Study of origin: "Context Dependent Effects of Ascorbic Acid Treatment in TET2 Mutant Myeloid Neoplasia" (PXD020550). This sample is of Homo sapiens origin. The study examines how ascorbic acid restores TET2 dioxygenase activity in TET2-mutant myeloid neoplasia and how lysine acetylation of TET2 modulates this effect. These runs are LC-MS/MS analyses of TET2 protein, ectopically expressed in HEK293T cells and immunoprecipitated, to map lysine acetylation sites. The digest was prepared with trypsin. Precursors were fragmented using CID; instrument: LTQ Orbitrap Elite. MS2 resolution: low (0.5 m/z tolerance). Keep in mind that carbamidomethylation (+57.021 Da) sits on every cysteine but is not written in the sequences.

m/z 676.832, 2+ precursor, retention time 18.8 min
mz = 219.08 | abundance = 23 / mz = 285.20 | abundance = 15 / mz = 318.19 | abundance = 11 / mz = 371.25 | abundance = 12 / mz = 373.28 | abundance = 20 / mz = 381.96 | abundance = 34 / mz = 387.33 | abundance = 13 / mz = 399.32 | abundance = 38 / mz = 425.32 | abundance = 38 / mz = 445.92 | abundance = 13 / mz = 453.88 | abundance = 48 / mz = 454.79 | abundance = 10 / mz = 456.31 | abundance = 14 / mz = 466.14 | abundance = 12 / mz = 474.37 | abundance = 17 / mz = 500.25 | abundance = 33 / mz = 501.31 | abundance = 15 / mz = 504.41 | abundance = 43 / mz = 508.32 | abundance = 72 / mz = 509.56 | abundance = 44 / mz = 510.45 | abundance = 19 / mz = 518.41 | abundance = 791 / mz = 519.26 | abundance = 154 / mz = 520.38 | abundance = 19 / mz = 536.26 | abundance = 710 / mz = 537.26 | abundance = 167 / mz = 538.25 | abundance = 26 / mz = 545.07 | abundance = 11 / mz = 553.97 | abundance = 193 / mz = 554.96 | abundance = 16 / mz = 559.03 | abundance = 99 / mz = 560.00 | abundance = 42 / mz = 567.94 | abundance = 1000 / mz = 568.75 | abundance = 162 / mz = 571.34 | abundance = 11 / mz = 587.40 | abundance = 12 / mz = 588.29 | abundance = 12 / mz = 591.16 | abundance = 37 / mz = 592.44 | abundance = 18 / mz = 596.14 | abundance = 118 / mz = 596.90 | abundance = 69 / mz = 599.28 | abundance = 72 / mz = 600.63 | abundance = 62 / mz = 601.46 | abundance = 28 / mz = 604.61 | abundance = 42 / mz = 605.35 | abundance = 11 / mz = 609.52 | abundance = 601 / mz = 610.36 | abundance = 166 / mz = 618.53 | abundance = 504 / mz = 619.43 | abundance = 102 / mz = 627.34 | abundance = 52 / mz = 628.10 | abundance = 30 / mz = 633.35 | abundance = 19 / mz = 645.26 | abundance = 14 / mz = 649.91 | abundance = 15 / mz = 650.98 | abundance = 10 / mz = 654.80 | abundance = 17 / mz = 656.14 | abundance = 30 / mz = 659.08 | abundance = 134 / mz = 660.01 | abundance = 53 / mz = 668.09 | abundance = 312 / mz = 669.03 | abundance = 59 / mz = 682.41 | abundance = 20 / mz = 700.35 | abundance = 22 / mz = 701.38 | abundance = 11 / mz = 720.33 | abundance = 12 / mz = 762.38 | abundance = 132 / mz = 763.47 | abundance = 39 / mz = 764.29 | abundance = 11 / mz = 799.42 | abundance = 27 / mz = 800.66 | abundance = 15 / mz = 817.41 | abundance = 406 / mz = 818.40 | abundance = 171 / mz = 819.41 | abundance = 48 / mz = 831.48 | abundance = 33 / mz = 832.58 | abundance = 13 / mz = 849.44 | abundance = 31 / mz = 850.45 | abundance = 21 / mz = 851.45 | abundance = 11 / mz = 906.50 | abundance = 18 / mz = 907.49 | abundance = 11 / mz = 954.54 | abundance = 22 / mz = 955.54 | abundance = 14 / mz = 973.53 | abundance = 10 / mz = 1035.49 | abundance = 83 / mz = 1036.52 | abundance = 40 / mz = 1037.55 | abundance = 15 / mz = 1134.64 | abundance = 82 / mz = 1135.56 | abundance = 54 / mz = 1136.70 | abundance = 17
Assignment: RQNHPESGEVTV, high
Matched intensity: 61% | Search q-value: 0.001 | Protein: Histone acetyltransferase p300 (EP300, Q09472) | Organism: Homo sapiens | Measured neutral mass: 1351.649 Da | Specificity: one end was not made by the enzyme | Order not shown by the fragments: R1-N3, P5-E6, G8-E9
Ions assigned: 219.08 is y2, 399.32 is b3, 504.41 is y5, 508.32 is a4, 518.41 is b9 2+ or b4-H2O, 536.26 is b4, 537.26 is b4 iso1, 567.94 is b10 2+, 618.53 is b11 2+, 668.09 is precursor-H2O 2+, 762.38 is b6, 763.47 is b6 iso1, 799.42 is y8-H2O, 817.41 is y8, 818.40 is y8 iso1, 831.48 is b7-H2O, 832.58 is b7-H2O iso1, 849.44 is b7, 850.45 is b7 iso1, 954.54 is y9, 955.54 is y9 iso1, 1035.49 is b9, 1036.52 is b9 iso1, 1134.64 is b10, 1135.56 is b10 iso1